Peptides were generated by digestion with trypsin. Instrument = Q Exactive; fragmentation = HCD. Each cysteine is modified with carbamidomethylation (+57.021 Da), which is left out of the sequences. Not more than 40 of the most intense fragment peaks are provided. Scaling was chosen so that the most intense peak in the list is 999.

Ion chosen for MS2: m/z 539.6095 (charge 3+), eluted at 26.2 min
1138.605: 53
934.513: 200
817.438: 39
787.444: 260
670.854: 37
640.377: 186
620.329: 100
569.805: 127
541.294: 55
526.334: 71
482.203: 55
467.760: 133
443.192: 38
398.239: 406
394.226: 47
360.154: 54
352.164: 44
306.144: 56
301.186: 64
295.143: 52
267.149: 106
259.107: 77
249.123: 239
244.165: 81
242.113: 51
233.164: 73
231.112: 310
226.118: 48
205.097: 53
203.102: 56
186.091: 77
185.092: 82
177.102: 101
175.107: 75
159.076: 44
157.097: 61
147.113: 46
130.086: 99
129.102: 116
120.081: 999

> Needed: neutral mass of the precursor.
1615.807 Da. Working: subtract the proton mass 1.00728 from the m/z, then multiply by 3.

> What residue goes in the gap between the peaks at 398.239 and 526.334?
A difference of 128.095 is observed; it matches lysine (K), residue mass 128.095.

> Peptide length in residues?
14 residues long.

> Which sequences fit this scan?
EFTTGFFFNKPGPK - firm

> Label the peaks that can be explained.
120.081: immonium F, 129.102: y1-H2O, 130.086: y1-NH3, 147.113: y1, 159.076: int TG, 175.107: int TT-CO, 177.102: int GF-CO, 185.092: int TT-H2O, 203.102: int TT, 205.097: int GF, 244.165: y2, 249.123: a2, 259.107: b2-H2O, 267.149: int FF-CO, 295.143: int FF, 301.186: y3, 306.144: int TGF, 352.164: int GFF, 360.154: b3-H2O, 394.226: y7++, 398.239: y4, 467.760: y8++, 526.334: y5, 541.294: y9++, 569.805: y10++, 620.329: y11++, 640.377: y6, 670.854: y12++, 787.444: y7, 934.513: y8, 1138.605: y10

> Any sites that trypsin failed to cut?
There are none.